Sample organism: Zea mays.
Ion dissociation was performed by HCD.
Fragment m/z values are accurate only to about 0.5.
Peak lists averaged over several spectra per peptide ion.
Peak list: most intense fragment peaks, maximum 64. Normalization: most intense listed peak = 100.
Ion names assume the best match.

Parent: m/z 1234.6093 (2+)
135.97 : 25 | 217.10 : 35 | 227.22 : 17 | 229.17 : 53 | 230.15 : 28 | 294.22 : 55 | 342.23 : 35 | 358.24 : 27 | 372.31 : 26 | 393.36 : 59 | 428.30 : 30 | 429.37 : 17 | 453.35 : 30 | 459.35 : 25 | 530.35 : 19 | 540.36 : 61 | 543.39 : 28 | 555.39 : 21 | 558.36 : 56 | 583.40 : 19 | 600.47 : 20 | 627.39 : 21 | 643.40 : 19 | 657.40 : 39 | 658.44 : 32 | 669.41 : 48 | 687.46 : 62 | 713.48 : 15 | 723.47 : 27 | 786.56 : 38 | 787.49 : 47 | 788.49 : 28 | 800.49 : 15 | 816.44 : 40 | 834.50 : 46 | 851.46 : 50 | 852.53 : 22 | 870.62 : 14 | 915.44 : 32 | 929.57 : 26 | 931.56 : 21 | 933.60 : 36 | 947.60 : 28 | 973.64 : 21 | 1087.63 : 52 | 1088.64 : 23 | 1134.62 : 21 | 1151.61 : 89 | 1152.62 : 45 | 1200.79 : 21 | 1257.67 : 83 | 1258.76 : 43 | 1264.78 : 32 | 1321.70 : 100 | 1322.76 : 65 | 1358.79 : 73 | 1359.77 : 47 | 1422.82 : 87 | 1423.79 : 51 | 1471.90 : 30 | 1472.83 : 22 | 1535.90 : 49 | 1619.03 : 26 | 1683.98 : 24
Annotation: 294.22 -> y2 +M[Oxidation]K, 393.36 -> y3 +V, 851.46 -> y7, 1151.61 -> y10 +NSV, 1264.78 -> y11 +I, 1321.70 -> y12 +G, 1422.82 -> y13 +T, 1535.90 -> y14 +L, 657.40 -> b6, 786.56 -> b7 +E, 933.60 -> b8 +F, 1134.62 -> y10-NH3, 915.44 -> b8-H2O, 852.53 -> y7 isotope, 1152.62 -> y10 isotope, 1322.76 -> y12 isotope, 1423.79 -> y13 isotope
ID: VSEVELEFLTGINSVEDDVVM[Oxidation]K
Reliability: probable
Alternative assignments: none close
PTMs: oxidation on M21 | Elemental formula: C107H174N24O40S | Monoisotopic mass: 2467.2040 Da | Bond coverage: 10 of 21 | Residues whose order the peaks leave open: V1-L6, N13-V15, E16-V19, M21-K22